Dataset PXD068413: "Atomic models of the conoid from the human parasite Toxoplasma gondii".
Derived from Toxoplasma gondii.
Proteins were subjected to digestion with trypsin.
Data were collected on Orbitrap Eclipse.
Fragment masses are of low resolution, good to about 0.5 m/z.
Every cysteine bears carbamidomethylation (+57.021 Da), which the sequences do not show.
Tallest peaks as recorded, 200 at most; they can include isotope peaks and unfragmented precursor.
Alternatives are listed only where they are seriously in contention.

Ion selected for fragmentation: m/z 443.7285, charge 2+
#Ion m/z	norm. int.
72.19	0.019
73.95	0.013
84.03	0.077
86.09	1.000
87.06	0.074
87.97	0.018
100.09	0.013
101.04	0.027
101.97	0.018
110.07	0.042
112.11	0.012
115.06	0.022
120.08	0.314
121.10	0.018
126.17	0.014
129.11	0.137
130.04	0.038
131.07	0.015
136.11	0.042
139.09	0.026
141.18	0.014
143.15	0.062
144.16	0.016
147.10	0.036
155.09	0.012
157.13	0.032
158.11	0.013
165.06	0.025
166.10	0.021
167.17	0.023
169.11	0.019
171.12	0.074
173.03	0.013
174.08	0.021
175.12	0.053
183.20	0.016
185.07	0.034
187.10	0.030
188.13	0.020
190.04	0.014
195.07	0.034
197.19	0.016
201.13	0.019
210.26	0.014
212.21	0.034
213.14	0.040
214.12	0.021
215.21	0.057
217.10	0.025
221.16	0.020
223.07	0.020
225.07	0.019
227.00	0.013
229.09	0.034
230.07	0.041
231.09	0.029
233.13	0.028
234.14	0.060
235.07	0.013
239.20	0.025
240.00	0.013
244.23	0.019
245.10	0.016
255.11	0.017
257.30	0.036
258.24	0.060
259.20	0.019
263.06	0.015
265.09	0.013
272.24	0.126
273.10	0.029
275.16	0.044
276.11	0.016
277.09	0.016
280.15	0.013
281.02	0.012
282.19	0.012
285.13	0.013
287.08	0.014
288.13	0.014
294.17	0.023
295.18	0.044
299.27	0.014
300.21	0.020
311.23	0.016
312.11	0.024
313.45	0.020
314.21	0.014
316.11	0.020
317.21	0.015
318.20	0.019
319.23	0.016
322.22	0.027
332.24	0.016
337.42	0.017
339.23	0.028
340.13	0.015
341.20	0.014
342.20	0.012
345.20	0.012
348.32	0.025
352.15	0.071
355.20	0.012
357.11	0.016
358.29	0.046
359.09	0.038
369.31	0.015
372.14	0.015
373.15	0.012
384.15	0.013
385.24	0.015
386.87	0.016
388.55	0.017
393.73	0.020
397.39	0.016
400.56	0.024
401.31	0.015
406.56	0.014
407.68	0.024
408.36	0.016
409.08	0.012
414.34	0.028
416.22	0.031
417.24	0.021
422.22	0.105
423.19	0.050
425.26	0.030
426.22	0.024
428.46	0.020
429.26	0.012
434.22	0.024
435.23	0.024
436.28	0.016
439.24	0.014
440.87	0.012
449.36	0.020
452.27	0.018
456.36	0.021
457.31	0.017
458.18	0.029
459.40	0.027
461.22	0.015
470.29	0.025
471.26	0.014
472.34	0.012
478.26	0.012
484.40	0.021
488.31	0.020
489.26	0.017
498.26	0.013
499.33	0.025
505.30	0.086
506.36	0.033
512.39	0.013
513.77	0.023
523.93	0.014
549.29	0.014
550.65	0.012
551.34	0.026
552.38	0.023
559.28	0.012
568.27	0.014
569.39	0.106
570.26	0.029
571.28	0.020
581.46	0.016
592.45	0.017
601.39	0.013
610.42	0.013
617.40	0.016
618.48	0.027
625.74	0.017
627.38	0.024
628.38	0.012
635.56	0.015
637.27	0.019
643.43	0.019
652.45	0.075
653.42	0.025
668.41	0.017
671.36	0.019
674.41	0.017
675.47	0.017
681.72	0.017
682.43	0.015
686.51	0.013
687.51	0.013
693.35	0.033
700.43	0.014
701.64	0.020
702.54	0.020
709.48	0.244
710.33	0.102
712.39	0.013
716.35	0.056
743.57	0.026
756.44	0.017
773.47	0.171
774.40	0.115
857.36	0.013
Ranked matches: {"IGFFM[+15.9949]QK": "99%"}
Molecular formula: C42H63N9O10S; Monoisotopic mass: 885.4419 Da; Precursor error: +0.7 ppm; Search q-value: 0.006; Protein match: Transmembrane protein (TGME49_258820, A0A125YR32); Protein positions: 48-54; Observed mass: 885.442 Da
Identified fragments:
- 120.08: immonium F
- 129.11: y1-H2O
- 143.15: a2
- 147.10: y1
- 171.12: b2
- 275.16: y2
- 300.21: b3-H2O
- 422.22: y3
- 569.39: y4
- 570.26: y4 13C
- 716.35: y5
- 773.47: y6